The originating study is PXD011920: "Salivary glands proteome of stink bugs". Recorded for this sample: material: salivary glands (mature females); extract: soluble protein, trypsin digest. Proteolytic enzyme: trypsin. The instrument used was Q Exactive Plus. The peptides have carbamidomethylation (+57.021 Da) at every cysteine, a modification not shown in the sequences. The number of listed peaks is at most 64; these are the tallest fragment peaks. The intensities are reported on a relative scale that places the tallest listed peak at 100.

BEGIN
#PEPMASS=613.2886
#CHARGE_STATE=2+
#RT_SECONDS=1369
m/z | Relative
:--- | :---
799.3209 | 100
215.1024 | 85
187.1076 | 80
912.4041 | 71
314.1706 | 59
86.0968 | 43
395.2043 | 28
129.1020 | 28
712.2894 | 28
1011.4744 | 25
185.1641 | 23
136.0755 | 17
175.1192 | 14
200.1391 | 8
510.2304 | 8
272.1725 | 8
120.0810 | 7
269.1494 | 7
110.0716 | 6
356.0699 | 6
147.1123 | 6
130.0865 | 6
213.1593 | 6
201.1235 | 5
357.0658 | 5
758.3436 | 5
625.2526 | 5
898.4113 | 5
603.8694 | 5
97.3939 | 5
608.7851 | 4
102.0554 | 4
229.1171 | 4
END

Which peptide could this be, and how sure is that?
{"DVVLSSDDYGR": "99%"}

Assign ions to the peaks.
799.3209 y7; 215.1024 b2; 187.1076 a2; 912.4041 y8; 314.1706 b3; 86.0968 immonium L/I; 395.2043 y3; 712.2894 y6; 1011.4744 y9; 185.1641 internal VL-CO; 136.0755 immonium Y; 175.1192 y1; 510.2304 y4; 213.1593 internal VL; 201.1235 internal LS; 625.2526 y5

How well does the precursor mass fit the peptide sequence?
Taking 613.2884 as the calculated m/z, the error equals +0.3 ppm.